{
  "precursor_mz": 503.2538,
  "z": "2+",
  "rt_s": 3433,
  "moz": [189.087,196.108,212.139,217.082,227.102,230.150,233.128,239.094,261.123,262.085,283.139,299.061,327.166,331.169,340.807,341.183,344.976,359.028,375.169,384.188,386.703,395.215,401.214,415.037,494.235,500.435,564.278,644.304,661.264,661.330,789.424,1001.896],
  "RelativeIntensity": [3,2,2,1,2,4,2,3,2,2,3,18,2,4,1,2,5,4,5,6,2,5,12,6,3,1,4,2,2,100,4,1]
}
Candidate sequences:
- DTKPYPER (99%)
Molecular formula: C44H68N12O15
Precursor error: +0.3 ppm
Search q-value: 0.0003
Source protein: Acetyl-coenzyme A carboxylase carboxyl transferase subunit beta (accD, Q8KC71)
Position in protein: 87-94
Taxon: Chlorobaculum tepidum
Measured neutral mass: 1004.493 Da
Order not fixed by the main ion series: D1-T2, P6-R8
Peak identities: 401.21 y3 | 564.28 y4 | 661.33 y5 | 331.17 y5++ | 789.42 y6 | 395.22 y6++ | 217.08 b2 | 384.19 y3-NH3 | 644.30 y5-NH3 | 386.70 y6-NH3++ | 327.17 b3-H2O | 189.09 a2 | 212.14 int TK-H2O | 227.10 int PE | 230.15 int TK | 233.13 int PY-CO | 261.12 int PY

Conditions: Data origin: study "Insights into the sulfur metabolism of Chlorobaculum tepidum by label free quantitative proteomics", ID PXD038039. Species: Chlorobaculum tepidum TLS. The sample: material: whole cell lysate; time: 40 hours post incubation. Digestion: trypsin. Fragmentation = HCD.